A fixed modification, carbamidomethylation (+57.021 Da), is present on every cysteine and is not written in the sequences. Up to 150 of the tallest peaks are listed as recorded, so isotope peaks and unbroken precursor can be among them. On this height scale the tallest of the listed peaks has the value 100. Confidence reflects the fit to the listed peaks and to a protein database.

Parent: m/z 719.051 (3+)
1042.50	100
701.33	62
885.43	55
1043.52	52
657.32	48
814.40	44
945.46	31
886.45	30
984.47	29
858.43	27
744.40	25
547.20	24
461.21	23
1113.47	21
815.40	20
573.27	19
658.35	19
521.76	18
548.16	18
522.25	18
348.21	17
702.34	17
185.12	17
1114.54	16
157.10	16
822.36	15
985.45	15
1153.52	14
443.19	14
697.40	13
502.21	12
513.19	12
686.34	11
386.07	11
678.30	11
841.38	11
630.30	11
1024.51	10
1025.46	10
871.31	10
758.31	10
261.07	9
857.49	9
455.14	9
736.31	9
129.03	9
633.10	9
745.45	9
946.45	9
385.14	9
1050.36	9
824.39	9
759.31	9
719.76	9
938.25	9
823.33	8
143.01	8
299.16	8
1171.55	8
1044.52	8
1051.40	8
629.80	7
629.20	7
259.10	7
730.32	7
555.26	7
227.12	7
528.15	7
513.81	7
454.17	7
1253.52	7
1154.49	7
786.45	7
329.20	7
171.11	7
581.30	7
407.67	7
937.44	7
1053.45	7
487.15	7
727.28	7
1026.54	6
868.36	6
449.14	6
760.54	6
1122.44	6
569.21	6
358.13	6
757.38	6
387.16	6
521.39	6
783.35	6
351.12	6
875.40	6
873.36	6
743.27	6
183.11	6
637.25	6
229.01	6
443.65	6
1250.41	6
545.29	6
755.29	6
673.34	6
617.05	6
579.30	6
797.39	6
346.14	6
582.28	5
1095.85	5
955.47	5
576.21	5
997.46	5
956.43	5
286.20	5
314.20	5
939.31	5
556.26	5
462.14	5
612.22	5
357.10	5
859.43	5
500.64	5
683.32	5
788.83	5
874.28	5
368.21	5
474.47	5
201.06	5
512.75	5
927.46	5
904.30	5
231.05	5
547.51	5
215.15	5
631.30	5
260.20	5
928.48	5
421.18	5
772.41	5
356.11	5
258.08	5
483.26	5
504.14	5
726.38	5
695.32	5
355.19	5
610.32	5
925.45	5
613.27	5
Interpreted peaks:
- 129.03: y1-H2O
- 261.07: y3
- 348.21: y4
- 355.19: b3
- 443.19: y5-H2O or b8²⁺
- 461.21: y5
- 462.14: y5 iso1
- 502.21: b4
- 521.76: y11²⁺
- 612.22: b5-H2O
- 630.30: b5
- 631.30: b5 iso1
- 657.32: y7
- 658.35: y7 iso1
- 683.32: b6-H2O
- 697.40: b13-H2O²⁺
- 701.33: b6
- 702.34: b6 iso1
- 726.38: y8-H2O
- 744.40: y8
- 745.45: y8 iso1
- 797.39: b7-NH3
- 814.40: b7
- 815.40: b7 iso1
- 841.38: y9-NH3
- 857.49: a8
- 858.43: y9
- 859.43: y9 iso1
- 885.43: b8
- 886.45: b8 iso1
- 945.46: y10
- 946.45: y10 iso1
- 984.47: b9
- 985.45: b9 iso1
- 1024.51: y11-H2O
- 1042.50: y11
- 1043.52: y11 iso1
- 1113.47: b10
- 1114.54: b10 iso1
- 1153.52: y12-H2O
- 1171.55: y12
First choice: KPEFQAIAVEPSNSPVLSGGK, 99%
Formula: C96H155N25O31
Share of listed intensity explained: 52%
Bonds covered: 15 of 20
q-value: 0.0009
Precursor neutral mass: 2154.131 Da
Order taken from the database: K1-E3, P15-V16, G19-K21

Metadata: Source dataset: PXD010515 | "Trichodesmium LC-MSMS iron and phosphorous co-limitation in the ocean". Organism(s): Trichodesmium erythraeum IMS101. Recorded for this sample: strain: IMS101. Cleavage enzyme: trypsin. Data were collected on Orbitrap Fusion. Fragment tolerance: 0.5 m/z.